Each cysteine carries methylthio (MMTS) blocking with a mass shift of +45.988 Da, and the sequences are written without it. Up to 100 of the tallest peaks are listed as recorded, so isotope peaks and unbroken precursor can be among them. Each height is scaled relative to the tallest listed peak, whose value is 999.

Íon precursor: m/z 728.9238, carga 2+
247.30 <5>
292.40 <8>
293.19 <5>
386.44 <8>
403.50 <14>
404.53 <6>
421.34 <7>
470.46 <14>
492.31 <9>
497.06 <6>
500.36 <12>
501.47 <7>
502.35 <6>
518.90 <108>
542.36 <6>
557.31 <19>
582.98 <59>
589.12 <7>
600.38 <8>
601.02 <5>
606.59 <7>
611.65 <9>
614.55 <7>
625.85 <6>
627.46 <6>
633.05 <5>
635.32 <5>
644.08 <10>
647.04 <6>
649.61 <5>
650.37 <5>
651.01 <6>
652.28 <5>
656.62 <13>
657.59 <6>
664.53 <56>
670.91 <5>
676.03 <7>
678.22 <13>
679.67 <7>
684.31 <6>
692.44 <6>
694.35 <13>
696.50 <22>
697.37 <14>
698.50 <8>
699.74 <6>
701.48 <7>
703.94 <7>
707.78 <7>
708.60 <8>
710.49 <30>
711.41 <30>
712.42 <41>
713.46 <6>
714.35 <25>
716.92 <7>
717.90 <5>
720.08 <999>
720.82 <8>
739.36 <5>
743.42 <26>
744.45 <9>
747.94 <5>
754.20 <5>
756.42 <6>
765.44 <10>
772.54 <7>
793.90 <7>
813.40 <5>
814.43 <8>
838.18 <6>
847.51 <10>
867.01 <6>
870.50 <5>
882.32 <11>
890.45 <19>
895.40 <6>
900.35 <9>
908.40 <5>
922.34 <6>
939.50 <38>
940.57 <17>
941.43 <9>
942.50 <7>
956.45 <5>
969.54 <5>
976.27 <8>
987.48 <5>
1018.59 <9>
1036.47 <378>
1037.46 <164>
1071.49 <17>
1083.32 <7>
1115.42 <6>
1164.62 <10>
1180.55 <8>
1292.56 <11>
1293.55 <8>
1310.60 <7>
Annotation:
- p-18(2+), 720.08
- y10, 1036.47
- y10 M+1, 1037.46
- y10(2+), 518.90
- y11(2+), 582.98
- y12(2+), 664.53
- y9, 939.50
- y7, 743.42
- b6, 714.35
- b6-18, 696.50
- y9 M+1, 940.57
- y7 M+1, 744.45
Ranking:
* EYKPPVSVSPLIK: near certain, 99%
Mods: none
Chemical formula: C69H113N15O19
Calculated mass: 1455.8337 Da
Precursor error: -0.5 ppm
Explained intensity: 72%
Bonds covered: 5 of 12
Source protein: ATP synthase F(0) complex subunit e, mitochondrial (BEMITA_LOCUS2556, A0A9P0A2S6)
Neutral mass: 1455.833 Da
Residues the ladder does not order: P5-V6, S7-K13

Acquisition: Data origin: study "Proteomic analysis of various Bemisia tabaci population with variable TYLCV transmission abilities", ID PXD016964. Source species: Bemisia tabaci. Recorded for this sample: material: whole adult insects; medium: cotton seedlings. Digestion of the proteins employed trypsin. The data come from LTQ Orbitrap Velos. Fragment tolerance: 0.5 m/z.